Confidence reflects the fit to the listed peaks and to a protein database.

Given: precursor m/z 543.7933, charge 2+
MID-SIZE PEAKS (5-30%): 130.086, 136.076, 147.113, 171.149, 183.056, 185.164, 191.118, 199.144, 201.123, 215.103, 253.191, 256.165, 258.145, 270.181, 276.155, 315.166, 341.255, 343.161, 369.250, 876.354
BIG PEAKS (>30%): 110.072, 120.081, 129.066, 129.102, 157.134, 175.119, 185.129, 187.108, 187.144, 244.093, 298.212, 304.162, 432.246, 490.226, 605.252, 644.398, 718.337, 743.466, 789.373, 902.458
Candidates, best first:
1) ALLALDGEER | confident, 99%
Mods: none
Calculated monoisotopic mass: 1085.5717 Da
Cleavages seen: 7 of 9
Measured neutral mass: 1085.572 Da
Fragment assignments:
a2 157.134
y1 175.119
b2 185.129
b3 298.212
y2 304.162
a4 341.255
b4 369.250
y4 490.226
y5 605.252
y6 718.337
y7 789.373
y8 902.458

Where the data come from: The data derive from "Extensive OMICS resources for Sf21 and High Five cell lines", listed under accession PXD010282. Species listed for the study: Spodoptera frugiperda and Trichoplusia ni. Conditions of this sample: strain: Sf21; material: cells; extract: tryptic peptides, high pH reversed-phase prefractionated; method: MaxQuant Andromeda peak list, HCD FTMS. Digested with trypsin. Where isotope peaks gave a fragment's charge, it was converted to its singly charged m/z.